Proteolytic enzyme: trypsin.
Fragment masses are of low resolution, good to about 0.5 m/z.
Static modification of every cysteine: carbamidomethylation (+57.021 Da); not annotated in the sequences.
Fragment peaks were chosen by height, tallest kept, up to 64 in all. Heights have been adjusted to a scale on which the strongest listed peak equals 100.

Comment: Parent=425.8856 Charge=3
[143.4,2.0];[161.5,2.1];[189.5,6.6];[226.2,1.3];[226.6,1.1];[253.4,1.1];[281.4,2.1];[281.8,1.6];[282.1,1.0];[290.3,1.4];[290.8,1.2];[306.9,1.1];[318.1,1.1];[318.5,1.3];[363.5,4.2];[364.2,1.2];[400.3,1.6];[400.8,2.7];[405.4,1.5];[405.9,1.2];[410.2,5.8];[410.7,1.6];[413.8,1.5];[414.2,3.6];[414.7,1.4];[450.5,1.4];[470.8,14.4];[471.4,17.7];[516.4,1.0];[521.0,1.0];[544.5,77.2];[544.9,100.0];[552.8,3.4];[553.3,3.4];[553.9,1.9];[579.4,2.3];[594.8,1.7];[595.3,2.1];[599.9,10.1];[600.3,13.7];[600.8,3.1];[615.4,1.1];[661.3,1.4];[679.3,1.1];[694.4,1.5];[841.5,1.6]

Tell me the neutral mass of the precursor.
1274.635 Da [(m/z − 1.00728) × 3].

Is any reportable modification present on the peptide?
The answer is no.

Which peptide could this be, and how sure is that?
- STFVFDEFKR, 99%

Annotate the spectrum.
y8+++ (363.5); y7++ (470.8); y8++ (544.5); y4 (579.4)

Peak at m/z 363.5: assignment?
The ion y8+++ gives the peak at m/z 363.5; it corresponds to the last 8 residues (FVFDEFKR), charge 3+.

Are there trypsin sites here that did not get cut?
1 (after K9).

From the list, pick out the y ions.
y4, y7 and y8.